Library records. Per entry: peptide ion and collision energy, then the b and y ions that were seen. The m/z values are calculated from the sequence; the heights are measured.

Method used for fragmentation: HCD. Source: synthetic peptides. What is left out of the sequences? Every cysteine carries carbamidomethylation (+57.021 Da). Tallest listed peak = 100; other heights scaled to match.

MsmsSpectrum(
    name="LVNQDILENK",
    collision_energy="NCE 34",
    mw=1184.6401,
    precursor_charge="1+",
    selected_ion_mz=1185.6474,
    peaks=[(147.113, 4, "y1"), (213.160, 14, "b2"), (261.156, 32, "y2"), (327.203, 16, "b3"), (390.198, 17, "y3"), (455.261, 13, "b4"), (503.282, 74, "y4"), (570.288, 100, "b5"), (616.366, 40, "y5"), (683.372, 47, "b6"), (731.393, 21, "y6"), (796.456, 15, "b7"), (859.452, 10, "y7"), (925.499, 9, "b8"), (973.495, 25, "y8"), (1072.563, 4, "y9")]
)

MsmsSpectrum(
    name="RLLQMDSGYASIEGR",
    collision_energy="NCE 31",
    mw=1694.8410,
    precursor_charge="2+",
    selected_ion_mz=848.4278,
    peaks=[(175.119, 18, "y1"), (232.140, 60, "y2"), (383.277, 4, "b3"), (642.376, 5, "b5"), (757.403, 100, "b6"), (844.435, 5, "b7"), (852.421, 5, "y8"), (939.453, 100, "y9"), (1054.480, 6, "y10"), (1064.519, 7, "b9"), (1135.556, 12, "b10"), (1185.521, 5, "y11"), (1222.589, 16, "b11"), (1313.579, 4, "y12"), (1335.673, 11, "b12"), (1426.663, 5, "y13"), (1464.715, 48, "b13"), (1521.737, 5, "b14"), (1539.747, 18, "y14")]
)

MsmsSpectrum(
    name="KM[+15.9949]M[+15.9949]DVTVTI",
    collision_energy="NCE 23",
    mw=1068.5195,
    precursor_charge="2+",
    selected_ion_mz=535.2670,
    peaks=[(132.102, 17, "y1"), (233.150, 97, "y2"), (276.138, 1, "b2"), (319.138, 1, "b5^2"), (332.218, 4, "y3"), (369.662, 3, "b6^2"), (419.196, 9, "b7^2"), (423.173, 1, "b3"), (433.266, 2, "y4"), (469.720, 50, "b8^2"), (538.200, 1, "b4"), (637.268, 12, "b5"), (738.316, 20, "b6"), (837.384, 100, "b7"), (938.432, 26, "b8")]
)

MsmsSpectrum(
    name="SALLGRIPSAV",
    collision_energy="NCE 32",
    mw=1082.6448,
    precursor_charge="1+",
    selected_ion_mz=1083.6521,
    peaks=[(272.160, 48, "b3"), (373.208, 39, "y4"), (385.245, 19, "b4"), (442.266, 8, "b5"), (486.292, 10, "y5"), (598.367, 100, "b6"), (711.451, 28, "b7"), (966.573, 19, "b10")]
)

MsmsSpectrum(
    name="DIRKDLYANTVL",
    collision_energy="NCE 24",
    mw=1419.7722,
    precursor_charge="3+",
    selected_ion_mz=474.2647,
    peaks=[(132.102, 100, "y1"), (229.118, 19, "b2"), (231.170, 4, "y2"), (385.219, 2, "b3"), (452.748, 2, "b7^2"), (488.267, 5, "b8^2"), (545.288, 14, "b9^2"), (595.812, 68, "b10^2"), (628.341, 4, "b5"), (645.346, 23, "b11^2"), (741.425, 2, "b6"), (904.489, 4, "b7"), (975.526, 3, "b8"), (1089.569, 1, "b9")]
)

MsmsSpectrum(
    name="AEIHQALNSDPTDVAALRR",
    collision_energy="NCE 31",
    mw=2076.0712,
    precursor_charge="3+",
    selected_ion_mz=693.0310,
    peaks=[(175.119, 9, "y1"), (201.087, 9, "b2"), (226.119, 2, "b4^2"), (343.227, 16, "y6^2"), (400.741, 1, "y7^2"), (451.230, 16, "b4"), (499.791, 100, "y9^2"), (579.289, 14, "b5"), (586.378, 2, "y5"), (600.820, 5, "y11^2"), (650.326, 9, "b6"), (657.842, 11, "y12^2"), (685.447, 5, "y6"), (714.384, 17, "y13^2"), (749.902, 44, "y14^2"), (763.410, 6, "b7"), (813.932, 44, "y15^2"), (877.453, 2, "b8"), (882.461, 17, "y16^2"), (939.003, 2, "y17^2"), (998.574, 6, "y9"), (1079.512, 14, "b10")]
)